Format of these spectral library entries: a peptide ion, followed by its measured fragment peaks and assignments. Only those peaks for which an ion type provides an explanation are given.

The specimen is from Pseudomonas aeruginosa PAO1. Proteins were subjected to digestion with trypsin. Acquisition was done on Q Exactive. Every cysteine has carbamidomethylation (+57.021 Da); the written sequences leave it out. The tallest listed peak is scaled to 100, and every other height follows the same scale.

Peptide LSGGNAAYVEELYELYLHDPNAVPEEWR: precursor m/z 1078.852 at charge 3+
169.133 | 15 <internal VP-CO> / 175.118 | 9 <y1>
183.113 | 4 <b2-H2O> / 197.127 | 6 <internal VP>
361.198 | 16 <y2> / 406.198 | 6 <internal ELY>
412.182 | 24 <b5-NH3> / 483.219 | 19 <b6-NH3>
490.241 | 7 <y3> / 500.243 | 5 <b6>
554.257 | 7 <b7-NH3> / 571.283 | 6 <b7>
716.333 | 60 <y5> / 815.396 | 6 <y6>
1000.473 | 6 <y8> / 1097.532 | 100 <y9>
1201.568 | 16 <y19++> / 1212.565 | 20 <y10>
1251.606 | 37 <b23-NH3++> / 1332.627 | 24 <y21++>
1349.616 | 31 <y11> / 1462.695 | 14 <y12>
1463.699 | 15 <y12 M+1> / 1625.767 | 22 <y13>
1738.833 | 7 <y14>
Posterior probability: 0.99